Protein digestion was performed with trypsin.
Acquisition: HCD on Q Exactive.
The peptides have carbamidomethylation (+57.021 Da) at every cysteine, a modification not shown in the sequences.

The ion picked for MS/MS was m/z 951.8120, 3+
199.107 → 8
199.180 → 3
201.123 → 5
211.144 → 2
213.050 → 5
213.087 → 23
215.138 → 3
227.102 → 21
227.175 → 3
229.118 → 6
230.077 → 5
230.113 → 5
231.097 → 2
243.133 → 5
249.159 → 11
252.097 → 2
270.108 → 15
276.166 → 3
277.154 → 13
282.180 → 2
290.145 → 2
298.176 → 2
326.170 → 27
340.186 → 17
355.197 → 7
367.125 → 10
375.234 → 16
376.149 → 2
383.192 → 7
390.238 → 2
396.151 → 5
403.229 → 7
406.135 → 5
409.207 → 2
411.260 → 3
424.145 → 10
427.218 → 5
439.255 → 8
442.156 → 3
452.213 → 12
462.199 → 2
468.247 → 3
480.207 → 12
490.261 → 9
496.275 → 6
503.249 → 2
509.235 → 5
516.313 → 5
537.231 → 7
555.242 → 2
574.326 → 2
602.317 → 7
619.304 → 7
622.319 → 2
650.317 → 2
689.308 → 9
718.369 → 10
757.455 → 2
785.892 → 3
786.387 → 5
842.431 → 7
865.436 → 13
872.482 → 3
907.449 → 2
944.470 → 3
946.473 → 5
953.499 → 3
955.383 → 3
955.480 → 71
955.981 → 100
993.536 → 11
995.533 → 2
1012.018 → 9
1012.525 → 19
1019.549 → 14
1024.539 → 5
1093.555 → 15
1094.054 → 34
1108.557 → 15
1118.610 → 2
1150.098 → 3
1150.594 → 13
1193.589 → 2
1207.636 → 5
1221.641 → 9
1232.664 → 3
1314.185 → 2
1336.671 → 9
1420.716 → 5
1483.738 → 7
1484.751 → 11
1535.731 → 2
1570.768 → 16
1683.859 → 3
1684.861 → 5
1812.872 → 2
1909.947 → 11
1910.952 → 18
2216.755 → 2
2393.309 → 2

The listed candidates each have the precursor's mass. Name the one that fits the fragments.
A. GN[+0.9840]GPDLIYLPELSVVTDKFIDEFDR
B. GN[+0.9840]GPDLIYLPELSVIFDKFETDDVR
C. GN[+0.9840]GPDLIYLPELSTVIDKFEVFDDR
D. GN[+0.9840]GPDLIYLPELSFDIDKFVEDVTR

D, i.e. GN[+0.9840]GPDLIYLPELSFDIDKFVEDVTR.

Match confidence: 95%
Assigned peaks:
b3-NH3 213.050
b3 230.077
internal-N[+0.9840]GP 270.108
y2 276.166
internal-PDL 326.170
internal-LPE 340.186
y3 375.234
internal-GPDL 383.192
internal-LIY 390.238
b5-H2O 424.145
internal-PELS 427.218
internal-PDLI 439.255
b5 442.156
y4 490.261
internal-YLPE 503.249
b6-H2O 537.231
b6 555.242
y10-H2O++ 602.317
y5 619.304
b7-H2O 650.317
internal-PELSFD 689.308
y6 718.369
y13++ 785.892
y13++ isotope 786.387
y14++ 842.431
y7 865.436
b9 944.470
y16-H2O++ 946.473
y16++ 955.480
y16++ isotope 955.981
y8 993.536
y17++ 1012.018
y17++ isotope 1012.525
y18++ 1093.555
y18++ isotope 1094.054
y9 1108.557
y19++ 1150.098
y10 1221.641
y11 1336.671
y12 1483.738
y12 isotope 1484.751
y13 1570.768
y14 1683.859
y14 isotope 1684.861
y16 1909.947
y16 isotope 1910.952